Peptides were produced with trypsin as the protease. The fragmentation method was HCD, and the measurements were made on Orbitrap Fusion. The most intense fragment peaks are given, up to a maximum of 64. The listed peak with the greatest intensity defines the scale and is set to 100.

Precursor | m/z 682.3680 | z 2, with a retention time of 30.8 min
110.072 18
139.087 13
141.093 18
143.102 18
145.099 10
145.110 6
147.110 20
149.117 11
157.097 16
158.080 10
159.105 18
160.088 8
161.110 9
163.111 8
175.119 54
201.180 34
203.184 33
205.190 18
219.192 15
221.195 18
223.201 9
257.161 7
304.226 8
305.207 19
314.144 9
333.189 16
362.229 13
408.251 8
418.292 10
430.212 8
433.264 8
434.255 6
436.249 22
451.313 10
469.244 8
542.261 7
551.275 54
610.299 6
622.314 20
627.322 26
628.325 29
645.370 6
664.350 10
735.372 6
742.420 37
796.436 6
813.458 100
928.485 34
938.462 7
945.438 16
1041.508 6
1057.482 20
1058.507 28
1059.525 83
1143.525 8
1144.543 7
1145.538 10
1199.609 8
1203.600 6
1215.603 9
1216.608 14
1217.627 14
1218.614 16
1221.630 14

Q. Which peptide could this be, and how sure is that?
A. [iTRAQ8plex]-MDAPASAAAVR [very strong, 99%]

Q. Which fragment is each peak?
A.
y_1: 175.119
y_2-NH3: 257.161
a_1: 408.251
b_1: 436.249
int. PASAAA: 469.244
b_2: 551.275
b_3: 622.314
y_7: 645.370
y_8: 742.420
y_9-NH3: 796.436
y_9: 813.458
y_10: 928.485

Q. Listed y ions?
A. y1, y7, y8, y9 and y10.

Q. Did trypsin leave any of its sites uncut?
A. None were missed.